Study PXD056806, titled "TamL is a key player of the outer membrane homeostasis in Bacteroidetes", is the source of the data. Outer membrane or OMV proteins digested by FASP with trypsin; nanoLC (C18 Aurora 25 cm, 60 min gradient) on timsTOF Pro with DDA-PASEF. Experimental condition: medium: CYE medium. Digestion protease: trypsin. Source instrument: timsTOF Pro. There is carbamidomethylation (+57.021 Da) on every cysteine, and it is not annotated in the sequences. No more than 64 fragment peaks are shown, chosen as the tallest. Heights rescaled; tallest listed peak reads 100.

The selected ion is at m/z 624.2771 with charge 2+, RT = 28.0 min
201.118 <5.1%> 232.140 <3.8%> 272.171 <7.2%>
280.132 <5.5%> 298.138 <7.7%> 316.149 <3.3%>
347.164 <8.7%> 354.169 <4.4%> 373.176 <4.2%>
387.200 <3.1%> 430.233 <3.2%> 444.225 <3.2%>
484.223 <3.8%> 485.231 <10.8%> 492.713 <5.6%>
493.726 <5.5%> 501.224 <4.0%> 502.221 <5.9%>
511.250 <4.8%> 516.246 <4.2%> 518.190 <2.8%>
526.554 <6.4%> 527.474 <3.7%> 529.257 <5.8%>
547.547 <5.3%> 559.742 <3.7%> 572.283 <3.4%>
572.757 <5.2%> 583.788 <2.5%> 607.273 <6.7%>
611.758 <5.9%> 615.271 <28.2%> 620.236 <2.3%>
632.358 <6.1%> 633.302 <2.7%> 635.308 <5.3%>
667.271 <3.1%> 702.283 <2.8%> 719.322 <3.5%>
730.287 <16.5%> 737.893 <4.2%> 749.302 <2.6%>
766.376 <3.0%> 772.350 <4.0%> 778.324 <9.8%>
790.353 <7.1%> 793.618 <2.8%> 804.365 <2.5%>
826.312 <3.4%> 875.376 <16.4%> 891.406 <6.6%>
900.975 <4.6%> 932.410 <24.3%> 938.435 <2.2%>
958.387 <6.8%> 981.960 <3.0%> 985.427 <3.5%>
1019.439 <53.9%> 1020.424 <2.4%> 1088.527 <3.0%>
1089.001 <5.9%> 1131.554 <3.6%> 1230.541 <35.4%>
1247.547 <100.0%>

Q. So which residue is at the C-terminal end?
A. Residue: arginine (R).

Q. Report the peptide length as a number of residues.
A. Residue count: 11.

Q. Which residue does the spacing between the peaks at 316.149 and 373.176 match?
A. The separation is 57.027, consistent with glycine (G) at residue mass 57.021.

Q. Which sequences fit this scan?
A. EVSGPYMHDGR
Estimated probability: 0.99
Lower-ranked matches: n/a

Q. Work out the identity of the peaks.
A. 232.14 (y2), 347.16 (y3), 484.22 (y4), 615.27 (y5), 778.32 (y6), 875.38 (y7), 932.41 (y8), 1019.44 (y9), 316.15 (b3), 373.18 (b4), 501.22 (y9-H2O^2), 298.14 (b3-H2O), 1247.55 (precursor)

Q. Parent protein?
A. Cytochrome-c peroxidase (BKM63_01095, A0A1J7BYX1), residues 274 to 284; the same sequence is also encoded elsewhere (other genes: 1).

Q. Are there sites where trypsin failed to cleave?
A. No missed sites.

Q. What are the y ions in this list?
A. y2, y3, y4, y5, y6, y7, y8 and y9.

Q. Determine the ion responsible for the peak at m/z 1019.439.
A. The peak at m/z 1019.439 is assigned to y9, which represents the last 9 residues (SGPYMHDGR), charge 1+.